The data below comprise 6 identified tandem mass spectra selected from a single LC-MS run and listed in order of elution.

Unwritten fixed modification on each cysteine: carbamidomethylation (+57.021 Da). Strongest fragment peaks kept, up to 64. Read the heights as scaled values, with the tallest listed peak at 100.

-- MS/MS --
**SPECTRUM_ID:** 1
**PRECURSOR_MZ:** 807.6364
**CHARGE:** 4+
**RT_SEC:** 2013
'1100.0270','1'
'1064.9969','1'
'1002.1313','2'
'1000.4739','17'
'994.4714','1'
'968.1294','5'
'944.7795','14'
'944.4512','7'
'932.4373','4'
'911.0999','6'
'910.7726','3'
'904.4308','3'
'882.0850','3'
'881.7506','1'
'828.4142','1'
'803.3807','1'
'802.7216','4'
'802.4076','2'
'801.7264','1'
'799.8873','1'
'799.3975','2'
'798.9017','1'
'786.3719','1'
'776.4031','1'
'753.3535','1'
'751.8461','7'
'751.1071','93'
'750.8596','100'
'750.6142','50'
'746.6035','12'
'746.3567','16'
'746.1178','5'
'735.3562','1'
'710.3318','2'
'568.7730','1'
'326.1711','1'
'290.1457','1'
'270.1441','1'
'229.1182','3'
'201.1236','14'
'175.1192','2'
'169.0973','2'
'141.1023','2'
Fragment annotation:
y1 +R: 175.1192
y2 +D: 290.1457
y15^2: 932.4373
y17^2 +HQ: 1064.9969
y17^3: 710.3318
y20^3 +LLQ: 828.4142
y21^3 +C: 881.7506
y22^3 +S: 910.7726
y23^3 +T: 944.4512
y24^3 +A: 968.1294
y25^3 +P: 1000.4739
b2 +DL: 229.1182
b3 +P: 326.1711
b14-H2O^2: 750.8596
a2: 201.1236
parent-NH3^4: 803.3807
internal-PA-CO: 141.1023
internal-PA: 169.0973
internal-PAT: 270.1441
y21^3 M+1: 882.0850
y22^3 M+1: 911.0999
y23^3 M+1: 944.7795
Best hit: DLPATSCLLQHQGPQSEWKPYRDTEDR
Confidence: high, 90%
Other possibilities: none close
Precursor error: +2.0 ppm

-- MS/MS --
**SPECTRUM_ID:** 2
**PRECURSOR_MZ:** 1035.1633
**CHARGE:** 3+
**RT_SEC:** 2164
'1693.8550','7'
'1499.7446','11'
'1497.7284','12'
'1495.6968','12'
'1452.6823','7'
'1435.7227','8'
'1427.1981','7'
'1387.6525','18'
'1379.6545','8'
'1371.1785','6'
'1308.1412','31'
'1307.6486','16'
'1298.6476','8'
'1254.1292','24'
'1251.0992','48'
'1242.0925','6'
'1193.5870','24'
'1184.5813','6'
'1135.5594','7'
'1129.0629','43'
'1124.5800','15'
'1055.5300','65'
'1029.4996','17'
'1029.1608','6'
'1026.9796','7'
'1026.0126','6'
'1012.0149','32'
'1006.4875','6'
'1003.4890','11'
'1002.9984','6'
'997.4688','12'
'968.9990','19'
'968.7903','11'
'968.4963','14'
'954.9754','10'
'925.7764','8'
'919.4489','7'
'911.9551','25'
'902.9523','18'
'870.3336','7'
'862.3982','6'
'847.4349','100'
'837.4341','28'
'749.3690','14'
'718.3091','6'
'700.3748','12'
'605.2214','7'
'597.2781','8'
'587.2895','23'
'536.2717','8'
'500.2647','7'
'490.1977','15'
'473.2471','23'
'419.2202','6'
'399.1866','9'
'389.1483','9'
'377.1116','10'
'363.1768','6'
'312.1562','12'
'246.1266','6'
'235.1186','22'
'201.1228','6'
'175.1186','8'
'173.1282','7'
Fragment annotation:
y1 +R: 175.1186
y4 +PNS: 473.2471
y5 +N: 587.2895
y6 +L: 700.3748
y7 +H: 837.4341
y7^2: 419.2202
y10 +STV: 1124.5800
y15: 1693.8550
y15^2: 847.4349
y16^2 +E: 911.9551
y17^2 +L: 968.4963
y18^2 +S: 1012.0149
y19^2 +S: 1055.5300
y20^2 +F: 1129.0629
y21^2 +E: 1193.5870
y22^2 +D: 1251.0992
y23^2 +L: 1307.6486
y24^2 +C: 1387.6525
y26^2 +SE: 1495.6968
y26^3: 997.4688
b2 +IS: 201.1228
b4 +EC: 490.1977
b6 +LD: 718.3091
y16-H2O^2: 902.9523
y21-H2O^2: 1184.5813
y22-H2O^2: 1242.0925
y23-H2O^2: 1298.6476
b3-H2O: 312.1562
a2: 173.1282
parent-H2O^3: 1029.1608
internal-SEC: 377.1116
internal-CLD: 389.1483
y17^2 M+1: 968.9990
parent-H2O^3 M+1: 1029.4996
y23^2 M+1: 1308.1412
Best hit: ISECLDEFSSLEPSEQKSTVHLNPNSR
Confidence: very high, 99%
Other possibilities: none close
Precursor error: +3.8 ppm

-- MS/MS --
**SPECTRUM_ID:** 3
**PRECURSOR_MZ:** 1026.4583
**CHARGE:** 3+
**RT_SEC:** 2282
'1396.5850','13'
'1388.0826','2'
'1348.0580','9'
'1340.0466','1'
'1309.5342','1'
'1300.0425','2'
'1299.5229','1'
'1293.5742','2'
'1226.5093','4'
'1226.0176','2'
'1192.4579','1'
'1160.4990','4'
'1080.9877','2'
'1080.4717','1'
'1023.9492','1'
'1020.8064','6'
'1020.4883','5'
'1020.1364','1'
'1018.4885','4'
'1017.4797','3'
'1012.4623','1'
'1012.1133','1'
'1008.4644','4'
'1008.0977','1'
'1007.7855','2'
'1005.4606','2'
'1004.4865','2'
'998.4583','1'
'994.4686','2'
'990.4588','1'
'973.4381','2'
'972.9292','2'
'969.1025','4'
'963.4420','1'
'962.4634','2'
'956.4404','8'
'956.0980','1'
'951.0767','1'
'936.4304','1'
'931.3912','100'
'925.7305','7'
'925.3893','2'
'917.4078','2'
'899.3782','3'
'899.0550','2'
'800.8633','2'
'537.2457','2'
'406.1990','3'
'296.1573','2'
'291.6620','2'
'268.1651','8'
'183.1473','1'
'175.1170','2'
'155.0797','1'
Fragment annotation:
y1 +R: 175.1170
y4^2 +RNH: 291.6620
y6^2 +ND: 406.1990
y8^2 +FD: 537.2457
y13^2: 800.8633
y17^2: 972.9292
y19^2 +NT: 1080.4717
y20^2 +C: 1160.4990
y21^2 +M: 1226.0176
y22^2 +F: 1299.5229
y23^2 +P: 1348.0580
y24^2 +P: 1396.5850
y24-NH3^2: 1388.0826
b2-H2O: 155.0797
b3-H2O: 268.1651
y17^2 M+1: 973.4381
y21^2 M+1: 1226.5093
Best hit: ATLPPFMCNTGATDLQGNDFDNDRNHR
Confidence: high, 90%
Other possibilities: none close
Precursor error: +0.5 ppm

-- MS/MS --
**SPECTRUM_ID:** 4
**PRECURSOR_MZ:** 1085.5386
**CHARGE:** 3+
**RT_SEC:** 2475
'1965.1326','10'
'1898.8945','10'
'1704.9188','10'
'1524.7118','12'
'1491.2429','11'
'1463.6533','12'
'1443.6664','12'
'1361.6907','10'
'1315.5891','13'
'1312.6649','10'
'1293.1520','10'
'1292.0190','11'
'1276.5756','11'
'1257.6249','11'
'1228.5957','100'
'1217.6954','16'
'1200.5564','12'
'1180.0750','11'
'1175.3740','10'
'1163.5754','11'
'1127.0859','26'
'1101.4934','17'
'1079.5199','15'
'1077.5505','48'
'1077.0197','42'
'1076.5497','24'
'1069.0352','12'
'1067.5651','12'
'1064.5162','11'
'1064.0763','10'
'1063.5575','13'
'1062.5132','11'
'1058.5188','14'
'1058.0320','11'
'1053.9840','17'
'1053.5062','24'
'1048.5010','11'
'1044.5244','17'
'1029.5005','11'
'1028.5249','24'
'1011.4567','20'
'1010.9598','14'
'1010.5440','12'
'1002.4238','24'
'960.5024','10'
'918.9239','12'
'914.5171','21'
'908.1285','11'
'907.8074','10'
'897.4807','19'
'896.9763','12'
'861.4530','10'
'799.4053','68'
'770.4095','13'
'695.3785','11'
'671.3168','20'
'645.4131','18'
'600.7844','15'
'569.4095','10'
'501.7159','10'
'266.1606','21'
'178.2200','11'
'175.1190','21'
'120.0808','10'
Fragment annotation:
y1 +R: 175.1190
y8: 1002.4238
y8^2: 501.7159
y9 +V: 1101.4934
y10 +V: 1200.5564
y10^2: 600.7844
y11 +D: 1315.5891
y17^2: 1010.9598
y20^2 +PKL: 1180.0750
y21^2 +P: 1228.5957
b6: 671.3168
b7 +K: 799.4053
b15^2: 861.4530
b16^2 +A: 896.9763
b19^2 +FDV: 1077.5505
b20^2 +V: 1127.0859
b19-NH3^2: 1069.0352
parent-H2O^3: 1079.5199
internal-HK: 266.1606
imm F: 120.0808
b16^2 M+1: 897.4807
y17^2 M+1: 1011.4567
Best hit: SFLGEHKPPKLPENFAFDVVHECAWGSR
Confidence: high, 90%
Other possibilities: none close
Precursor error: +5.3 ppm

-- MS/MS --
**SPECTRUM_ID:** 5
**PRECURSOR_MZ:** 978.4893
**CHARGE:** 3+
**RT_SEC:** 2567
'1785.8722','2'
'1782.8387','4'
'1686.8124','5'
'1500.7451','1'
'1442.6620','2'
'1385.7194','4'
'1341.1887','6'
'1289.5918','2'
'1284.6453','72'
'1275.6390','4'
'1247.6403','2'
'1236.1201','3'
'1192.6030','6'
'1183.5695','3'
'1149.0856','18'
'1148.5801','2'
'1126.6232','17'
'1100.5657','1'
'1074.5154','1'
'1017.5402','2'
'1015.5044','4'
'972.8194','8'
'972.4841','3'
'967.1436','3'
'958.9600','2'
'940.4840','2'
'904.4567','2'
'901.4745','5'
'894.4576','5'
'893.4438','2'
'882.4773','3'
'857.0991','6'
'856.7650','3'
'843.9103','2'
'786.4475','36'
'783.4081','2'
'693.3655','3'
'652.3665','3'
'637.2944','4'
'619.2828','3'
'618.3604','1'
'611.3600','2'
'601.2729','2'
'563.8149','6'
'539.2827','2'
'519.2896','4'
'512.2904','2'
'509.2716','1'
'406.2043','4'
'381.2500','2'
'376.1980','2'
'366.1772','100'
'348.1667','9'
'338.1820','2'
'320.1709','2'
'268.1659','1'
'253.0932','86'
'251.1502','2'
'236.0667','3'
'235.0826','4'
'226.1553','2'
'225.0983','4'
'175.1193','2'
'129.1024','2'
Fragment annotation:
y1 +R: 175.1193
y4 +GSS: 406.2043
y5 +L: 519.2896
y6 +V: 618.3604
y8 +PA: 786.4475
y9 +D: 901.4745
y11 +PK: 1126.6232
y11^2: 563.8149
y13 +MQ: 1385.7194
y13^2: 693.3655
y14 +D: 1500.7451
y16 +GE: 1686.8124
y16^2: 843.9103
y17 +V: 1785.8722
y17^2: 893.4438
y18^2 +M: 958.9600
y19^2 +L: 1015.5044
y21^2 +GL: 1100.5657
y22^2 +P: 1149.0856
y23^2 +S: 1192.6030
y24^2 +S: 1236.1201
y25^2 +P: 1284.6453
y25^3: 856.7650
y26^2 +L: 1341.1887
y26^3: 894.4576
b2 +DH: 253.0932
b3 +L: 366.1772
b6 +PSS: 637.2944
b9 +PGL: 904.4567
b10 +L: 1017.5402
b10^2: 509.2716
b11 +M: 1148.5801
b12 +V: 1247.6403
b20^2: 1074.5154
y25-H2O^2: 1275.6390
b2-H2O: 235.0826
b3-H2O: 348.1667
b6-H2O: 619.2828
a2: 225.0983
a3: 338.1820
parent-H2O^3: 972.4841
parent-NH3^3: 972.8194
internal-PK: 226.1553
internal-HL: 251.1502
internal-PGL: 268.1659
internal-PGLL: 381.2500
internal-PGLLM: 512.2904
internal-PSSPGL: 539.2827
internal-PGLLMV: 611.3600
y25^3 M+1: 857.0991
Best hit: DHLPSSPGLLMVGEDMQPKDPAVLGSSR
Confidence: very high, 99%
Other possibilities: none close
Precursor error: +1.3 ppm

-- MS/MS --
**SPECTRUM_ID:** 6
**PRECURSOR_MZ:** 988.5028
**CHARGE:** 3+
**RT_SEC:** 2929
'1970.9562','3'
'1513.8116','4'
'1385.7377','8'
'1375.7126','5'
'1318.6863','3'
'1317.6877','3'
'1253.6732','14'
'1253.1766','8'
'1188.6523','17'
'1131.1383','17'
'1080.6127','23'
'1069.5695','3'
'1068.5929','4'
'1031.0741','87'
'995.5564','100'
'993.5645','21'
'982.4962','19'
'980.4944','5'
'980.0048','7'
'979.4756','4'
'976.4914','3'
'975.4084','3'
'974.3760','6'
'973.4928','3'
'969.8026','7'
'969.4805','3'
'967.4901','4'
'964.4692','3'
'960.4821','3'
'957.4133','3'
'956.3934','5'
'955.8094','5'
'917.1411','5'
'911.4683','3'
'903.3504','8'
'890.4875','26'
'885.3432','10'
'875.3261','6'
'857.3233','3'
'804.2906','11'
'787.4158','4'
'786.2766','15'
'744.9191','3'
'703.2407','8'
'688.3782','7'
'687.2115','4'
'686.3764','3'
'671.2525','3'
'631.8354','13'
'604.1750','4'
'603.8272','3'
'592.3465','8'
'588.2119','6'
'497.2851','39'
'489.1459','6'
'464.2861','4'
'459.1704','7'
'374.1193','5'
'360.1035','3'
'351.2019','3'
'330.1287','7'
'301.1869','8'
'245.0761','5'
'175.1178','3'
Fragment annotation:
y1 +R: 175.1178
y8: 993.5645
y8^2: 497.2851
y11^2 +GPD: 631.8354
y12^2 +L: 688.3782
y13^2 +L: 744.9191
y16^2 +PGH: 890.4875
y18^2 +PL: 995.5564
y19^2 +A: 1031.0741
y20^2 +V: 1080.6127
y21^2 +T: 1131.1383
y22^2 +D: 1188.6523
y23^2 +E: 1253.1766
y24^2 +E: 1317.6877
y25^3 +D: 917.1411
b3 +VDD: 330.1287
b4 +E: 459.1704
b5 +E: 588.2119
b6 +D: 703.2407
b7 +T: 804.2906
b8 +V: 903.3504
b19: 1970.9562
b7-H2O: 786.2766
b8-H2O: 885.3432
b9-H2O: 956.3934
parent-H2O^3: 982.4962
internal-DE: 245.0761
internal-DDE: 360.1035
internal-DEE: 374.1193
internal-DDEE: 489.1459
y23^2 M+1: 1253.6732
Best hit: VDDEEDTVAPLPGHLLGPDPYALFRAR
Confidence: very high, 99%
Other possibilities: none close
Precursor error: +1.4 ppm

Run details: The data were collected using HCD fragmentation. These are synthetic peptides, not a digest.